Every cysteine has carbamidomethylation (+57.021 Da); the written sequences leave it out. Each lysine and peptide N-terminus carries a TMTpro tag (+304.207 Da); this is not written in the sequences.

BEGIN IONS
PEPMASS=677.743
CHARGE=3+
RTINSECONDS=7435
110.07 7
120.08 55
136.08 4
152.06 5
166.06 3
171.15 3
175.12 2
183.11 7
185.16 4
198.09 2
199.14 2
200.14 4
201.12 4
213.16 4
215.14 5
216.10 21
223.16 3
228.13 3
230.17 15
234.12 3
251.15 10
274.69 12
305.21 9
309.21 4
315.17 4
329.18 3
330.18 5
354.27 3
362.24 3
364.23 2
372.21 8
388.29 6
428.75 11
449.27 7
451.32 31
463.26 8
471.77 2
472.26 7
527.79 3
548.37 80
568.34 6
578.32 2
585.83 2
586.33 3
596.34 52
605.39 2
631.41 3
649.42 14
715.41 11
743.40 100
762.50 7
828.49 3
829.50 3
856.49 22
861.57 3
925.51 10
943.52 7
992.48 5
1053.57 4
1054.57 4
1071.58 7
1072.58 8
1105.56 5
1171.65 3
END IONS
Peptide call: GSFFISQVVLTPK
Probability: 99%
Other possibilities: none
PTMs: only the fixed ones
Molecular formula: C84[13C]14H157N17[15N]4O24
Bond coverage: 12 of 12
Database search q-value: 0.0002
Species: Homo sapiens
Residues whose order the peaks leave open: none
Ions assigned: 120.08 immonium F, 171.15 internal VV-CO, 183.11 internal IS-H2O, 185.16 internal VL-CO, 198.09 internal SQ-H2O, 199.14 internal VV, 200.14 internal QV-CO, 201.12 internal IS, 213.16 internal VL, 215.14 internal LT, 216.10 internal SQ, 228.13 internal QV, 274.69 y2^2, 305.21 whole tag, 315.17 internal SQV, 329.18 internal ISQ, 362.24 b1, 449.27 b2, 451.32 y1, 548.37 y2, 568.34 a3, 578.32 b3-H2O, 596.34 b3, 631.41 y3-H2O, 649.42 y3, 715.41 a4, 743.40 b4, 762.50 y4, 828.49 a5, 829.50 a5+i, 856.49 b5, 861.57 y5, 925.51 b6-H2O, 943.52 b6, 1053.57 b7-H2O, 1054.57 b7-H2O+i, 1071.58 b7, 1072.58 b7+i

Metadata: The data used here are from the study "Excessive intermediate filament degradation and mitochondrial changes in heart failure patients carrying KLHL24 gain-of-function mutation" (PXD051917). Organism(s): Homo sapiens. Digestion was done with trypsin. Fragment spectra were generated by HCD and measured on Orbitrap Exploris 480.